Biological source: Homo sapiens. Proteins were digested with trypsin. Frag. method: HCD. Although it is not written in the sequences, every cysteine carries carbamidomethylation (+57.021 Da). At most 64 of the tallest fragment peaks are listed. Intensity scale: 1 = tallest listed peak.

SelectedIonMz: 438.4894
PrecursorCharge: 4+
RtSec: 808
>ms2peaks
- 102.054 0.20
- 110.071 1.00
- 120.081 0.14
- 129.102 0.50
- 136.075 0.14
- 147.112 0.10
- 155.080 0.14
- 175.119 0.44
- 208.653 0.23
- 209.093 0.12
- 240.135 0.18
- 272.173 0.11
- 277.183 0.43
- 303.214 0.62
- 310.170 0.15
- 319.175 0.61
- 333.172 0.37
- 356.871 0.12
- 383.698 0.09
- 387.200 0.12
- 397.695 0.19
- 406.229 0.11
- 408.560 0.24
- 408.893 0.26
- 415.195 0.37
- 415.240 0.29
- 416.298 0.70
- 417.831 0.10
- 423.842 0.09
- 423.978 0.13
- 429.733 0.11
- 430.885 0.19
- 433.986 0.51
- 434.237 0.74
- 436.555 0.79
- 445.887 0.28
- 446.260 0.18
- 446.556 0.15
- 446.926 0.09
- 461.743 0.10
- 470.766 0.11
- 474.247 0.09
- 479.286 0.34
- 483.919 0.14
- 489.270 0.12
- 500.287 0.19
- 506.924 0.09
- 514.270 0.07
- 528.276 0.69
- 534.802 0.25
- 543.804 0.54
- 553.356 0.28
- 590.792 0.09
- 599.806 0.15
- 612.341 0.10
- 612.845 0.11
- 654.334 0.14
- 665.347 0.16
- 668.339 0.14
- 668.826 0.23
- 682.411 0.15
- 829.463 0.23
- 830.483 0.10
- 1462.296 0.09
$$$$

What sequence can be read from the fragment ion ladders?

Given a precursor m/z of 438.4894 and a charge of 4+, the neutral mass equals 1749.928 Da.

y ladder as read from the C-terminus, with water plus a proton (19.018) as the base:
y1 175.119: +156.101 = R
y2 303.214: +128.095 = K
y3 416.298: +113.084 = L/I
y4 553.356: +137.058 = H
y5 682.411: +129.055 = E
y6 829.463: +147.052 = F
Last y -> MH+ (whole peptide): 921.47 = an unassigned stretch

The b-ion series, read from the N-terminus, with a start of 1.007 (one proton):
b? 415.195: +414.188 = an unassigned stretch
b? 528.276: +113.081 = L/I
b? 665.347: +137.071 = H

b 665.347 plus y 829.463 differs from the neutral mass plus two protons by 257.13 = a gap that fits A + W, or E + K, or R + T (order open)

The steps fix <gap 414.188>LH<gap 257.13>FEHLKR, where a mass stands for residues that they leave open. Mass does not tell L from I, so L stands for either.

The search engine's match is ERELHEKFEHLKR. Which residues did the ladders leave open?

ERE accounts for the 414.188 gap (calc. 414.186).
EK accounts for the 257.13 gap (calc. 257.138).
Its calculated mass is 1749.927 Da, and the precursor gives 1749.928.

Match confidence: very strong, 99%
Labelled peaks: 110.071 Imm-H, 434.237 parent-NH3 4+, 416.298 y3, 528.276 b4, 303.214 y2, 543.804 y8 2+, 433.986 parent-H2O 4+, 175.119 y1, 277.183 y4 2+, 333.172 b5 2+, 415.195 b3, 479.286 y7 2+, 415.240 y6 2+, 553.356 y4, 445.887 b10 3+, 408.893 y9 3+ isotope, 534.802 y8-H2O 2+, 408.560 y9 3+, 829.463 y6, 208.653 y3 2+, 102.054 a1, 500.287 a4, 397.695 b6 2+, 446.260 y10 3+, 665.347 b5, 682.411 y5, 599.806 b9 2+, 120.081 Imm-F, 489.270 y11 3+, 387.200 a3, 470.766 y7-NH3 2+, 612.845 y9 2+ isotope, 406.229 y6-H2O 2+, 612.341 y9 2+, 461.743 b7 2+, 590.792 b9-H2O 2+